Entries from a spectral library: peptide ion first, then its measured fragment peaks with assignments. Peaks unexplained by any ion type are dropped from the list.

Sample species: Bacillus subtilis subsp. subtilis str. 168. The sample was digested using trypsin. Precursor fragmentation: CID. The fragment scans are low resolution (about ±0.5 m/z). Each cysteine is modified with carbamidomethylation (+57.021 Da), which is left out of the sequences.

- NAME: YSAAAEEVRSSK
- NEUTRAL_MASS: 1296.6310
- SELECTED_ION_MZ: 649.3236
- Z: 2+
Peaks
216.1 / 8 y2-H2O
233.1 / 15 b2-H2O
304.2 / 20 b3-H2O or y3-NH3
321.3 / 11 y3
322.2 / 10 b3
375.2 / 10 b4-H2O
393.3 / 9 b4
453.3 / 13 y8++
464.2 / 8 b5
477.3 / 31 y4
488.9 / 28 y9++
524.4 / 100 y10++
567.8 / 45 y11++
576.4 / 49 y5
577.4 / 13 y5 iso1
640.2 / 81 parent-H2O++
705.5 / 55 y6
706.4 / 19 y6 iso1
834.5 / 86 y7
835.5 / 31 y7 iso1
887.6 / 8 y8-H2O
905.6 / 100 y8
906.6 / 36 y8 iso1
976.6 / 38 y9
977.6 / 23 b9
978.6 / 7 b9 iso1
1047.6 / 18 y10
1048.7 / 7 y10 iso1
1064.7 / 7 b10
1151.7 / 20 b11
1152.6 / 8 b11 iso1
ID confidence: confident

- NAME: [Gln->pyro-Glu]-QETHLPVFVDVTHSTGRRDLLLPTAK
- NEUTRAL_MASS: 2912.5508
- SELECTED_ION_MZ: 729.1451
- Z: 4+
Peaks
451.3 / 9 a4
479.2 / 22 b4
480.2 / 5 b4 iso1
592.3 / 16 b5
593.3 / 5 b5 iso1
720.4 / 14 b19+++
755.6 / 6 y7
769.0 / 13 y21-H2O+++
775.1 / 100 y21+++
812.9 / 18 y22+++
833.8 / 9 y15++ or b22+++
923.5 / 15 b25+++
1064.0 / 13 y19++
1149.6 / 3 b10
ID confidence: confident

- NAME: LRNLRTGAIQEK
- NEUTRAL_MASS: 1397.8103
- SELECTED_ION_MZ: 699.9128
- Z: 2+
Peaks
562.6 / 3 b10++
627.1 / 17 b11++
636.1 / 100 b5-NH3
637.0 / 3 b5-NH3 iso1
978.6 / 3 b9-NH3
979.6 / 2 b9-NH3 iso1
1129.7 / 2 y10
ID confidence: confident

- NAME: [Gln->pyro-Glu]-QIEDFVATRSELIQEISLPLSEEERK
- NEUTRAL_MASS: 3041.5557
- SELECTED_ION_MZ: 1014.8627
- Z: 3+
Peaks
469.2 / 7 b4
494.5 / 11 y8++
616.2 / 11 b5
697.3 / 5 b6-H2O
715.3 / 11 b6
777.4 / 6 y6
859.1 / 20 y22+++
872.2 / 25 b15++
890.5 / 8 y7
892.7 / 4 y15++
963.1 / 8 b17-H2O++
969.7 / 6 y8-H2O
987.5 / 100 y8
988.5 / 49 y8 iso1
1000.7 / 7 y17++
1028.7 / 5 b18++
1043.7 / 5 b9
1100.7 / 11 y9
1101.8 / 7 y9 iso1
1164.9 / 8 y20++
1187.7 / 30 y10
1188.8 / 13 y10 iso1
1259.7 / 14 b11
1260.8 / 11 b11 iso1
1300.8 / 9 y11
1301.9 / 6 y11 iso1
1372.7 / 24 b12
1373.8 / 20 b12 iso1
1485.9 / 37 b13
1487.0 / 21 b13 iso1
1613.9 / 5 b14
1614.9 / 5 b14 iso1
1743.0 / 7 b15
1744.0 / 5 b15 iso1
ID confidence: confident